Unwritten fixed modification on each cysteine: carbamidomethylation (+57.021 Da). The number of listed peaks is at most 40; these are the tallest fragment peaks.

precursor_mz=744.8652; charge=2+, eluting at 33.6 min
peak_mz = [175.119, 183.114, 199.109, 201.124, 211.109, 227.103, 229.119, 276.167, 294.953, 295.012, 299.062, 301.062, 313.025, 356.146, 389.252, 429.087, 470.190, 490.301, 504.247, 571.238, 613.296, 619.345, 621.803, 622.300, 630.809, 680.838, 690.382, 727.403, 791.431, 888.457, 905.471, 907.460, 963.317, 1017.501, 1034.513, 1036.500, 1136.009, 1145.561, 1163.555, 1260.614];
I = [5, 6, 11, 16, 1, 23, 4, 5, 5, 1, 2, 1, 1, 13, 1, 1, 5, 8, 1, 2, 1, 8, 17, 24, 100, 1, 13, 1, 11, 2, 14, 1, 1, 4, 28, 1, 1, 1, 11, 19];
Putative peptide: EVPEENTAETITR
Confidence: firm
PTMs: none; Monoisotopic mass: 1487.7104 Da
Peak assignments: y1 at 175.12, internal PE-CO at 199.11, a2 at 201.12, b2-H2O at 211.11, internal PE at 227.10, b2 at 229.12, y2 at 276.17, internal PEE at 356.15, y3 at 389.25, internal PEEN at 470.19, y4 at 490.30, internal PEENT at 571.24, y5 at 619.35, y11-H2O^2+ at 621.80, y11-NH3^2+ at 622.30, y11^2+ at 630.81, y6 at 690.38, y7 at 791.43, y8 at 905.47, y9 at 1034.51, y10 at 1163.56, y11 at 1260.61

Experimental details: Organism(s): Homo sapiens. Fragmentation by HCD.